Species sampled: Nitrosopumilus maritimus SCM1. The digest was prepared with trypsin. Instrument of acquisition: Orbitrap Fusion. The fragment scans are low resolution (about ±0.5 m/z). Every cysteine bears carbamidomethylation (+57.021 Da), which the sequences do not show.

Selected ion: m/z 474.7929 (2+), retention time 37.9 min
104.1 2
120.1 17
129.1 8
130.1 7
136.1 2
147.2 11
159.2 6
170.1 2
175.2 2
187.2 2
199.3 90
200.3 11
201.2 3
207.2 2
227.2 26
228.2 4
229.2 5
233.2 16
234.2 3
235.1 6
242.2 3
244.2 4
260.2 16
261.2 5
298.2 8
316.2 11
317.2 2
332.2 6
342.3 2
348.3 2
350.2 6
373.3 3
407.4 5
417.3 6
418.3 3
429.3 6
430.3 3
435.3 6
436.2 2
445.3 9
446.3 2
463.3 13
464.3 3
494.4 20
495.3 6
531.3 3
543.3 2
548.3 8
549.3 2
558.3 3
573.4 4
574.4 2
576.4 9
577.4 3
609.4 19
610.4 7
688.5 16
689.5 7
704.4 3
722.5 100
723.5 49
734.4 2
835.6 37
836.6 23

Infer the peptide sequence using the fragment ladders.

Precursor: m/z 474.7929; charge: 2+; neutral mass: 947.571 Da.

y series, C-terminal end first, starting from the mass of water plus a proton (19.018):
y1 147.2: +128.2 = K/Q
y2 260.2: +113.0 = L/I
y3 407.4: +147.2 = F
y4 494.4: +87.0 = S
y5 609.4: +115.0 = D
y6 722.5: +113.1 = L/I
y7 835.6: +113.1 = L/I
From: last y ion; to: whole peptide (MH+); difference: 113.0 = L/I

IILDSFLK matches; calculated mass 947.569 Da. Telling L from I or K from Q takes more than these masses.

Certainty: 0.99
Fragment assignments:
m/z 120.1: imm F
m/z 129.1: y1-H2O
m/z 147.2: y1
m/z 199.3: a2
m/z 227.2: b2
m/z 242.2: y2-H2O
m/z 260.2: y2
m/z 407.4: y3
m/z 494.4: y4
m/z 495.3: y4 iso1
m/z 609.4: y5
m/z 610.4: y5 iso1
m/z 704.4: y6-H2O
m/z 722.5: y6
m/z 723.5: y6 iso1
m/z 835.6: y7
m/z 836.6: y7 iso1